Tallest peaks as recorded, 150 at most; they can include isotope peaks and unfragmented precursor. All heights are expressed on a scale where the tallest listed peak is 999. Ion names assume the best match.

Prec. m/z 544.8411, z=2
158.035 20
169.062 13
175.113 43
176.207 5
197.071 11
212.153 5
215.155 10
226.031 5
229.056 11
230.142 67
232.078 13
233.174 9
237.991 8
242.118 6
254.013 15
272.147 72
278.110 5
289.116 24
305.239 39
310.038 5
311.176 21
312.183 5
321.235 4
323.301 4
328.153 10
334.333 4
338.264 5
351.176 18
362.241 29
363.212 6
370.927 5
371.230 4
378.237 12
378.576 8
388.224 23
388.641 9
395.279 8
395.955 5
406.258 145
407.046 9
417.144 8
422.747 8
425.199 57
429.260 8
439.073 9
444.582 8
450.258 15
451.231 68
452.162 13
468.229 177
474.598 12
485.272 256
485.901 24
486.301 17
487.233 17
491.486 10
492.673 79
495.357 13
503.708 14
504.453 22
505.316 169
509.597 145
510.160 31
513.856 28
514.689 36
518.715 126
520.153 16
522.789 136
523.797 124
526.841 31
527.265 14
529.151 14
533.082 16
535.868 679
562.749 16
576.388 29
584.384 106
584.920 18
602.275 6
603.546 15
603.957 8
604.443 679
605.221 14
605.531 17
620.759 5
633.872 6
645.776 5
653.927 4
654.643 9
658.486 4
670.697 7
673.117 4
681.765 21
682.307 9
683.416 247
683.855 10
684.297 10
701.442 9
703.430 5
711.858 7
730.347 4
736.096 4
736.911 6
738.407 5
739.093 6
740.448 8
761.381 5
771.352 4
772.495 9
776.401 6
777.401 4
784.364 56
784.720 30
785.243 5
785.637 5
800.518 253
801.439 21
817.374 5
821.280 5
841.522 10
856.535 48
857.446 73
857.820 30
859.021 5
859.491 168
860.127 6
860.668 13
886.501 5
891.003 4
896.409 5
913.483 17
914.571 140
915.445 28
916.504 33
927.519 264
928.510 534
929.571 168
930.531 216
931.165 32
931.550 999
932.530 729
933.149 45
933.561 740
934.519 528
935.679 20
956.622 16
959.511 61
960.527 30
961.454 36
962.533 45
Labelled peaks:
- 175.113: y1
- 388.224: y4
- 485.272: y5
- 683.416: y7
- 406.258: b1
- 505.316: b2
- 701.442: b4
- 800.518: b5
- 914.571: b7
- 576.388: a3
Peptide call: [TMTpro]-TVVPVGGR, 90%
PTMs: a TMTpro tag on the N-terminus
Molecular formula: C42[13C]7H86N12[15N]2O13
Calculated mass: 1087.6674 Da
Mass error: +0.2 ppm
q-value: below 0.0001
From protein: D-alanyl-D-alanine carboxypeptidase (KY5_2768c, A0A291Q8D9)
Position in protein: 315-322
Protein's organism: Streptomyces formicae
Observed mass: 1087.668 Da
Order not fixed by the main ion series: none

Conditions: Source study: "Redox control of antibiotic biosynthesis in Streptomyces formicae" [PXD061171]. Sample species: Streptomyces formicae. Conditions of this sample: material: whole-cell biomass; medium: SFM agar; time: 5 days growth. The enzyme used for digestion was trypsin. Run on Orbitrap Eclipse, fragmented with CID.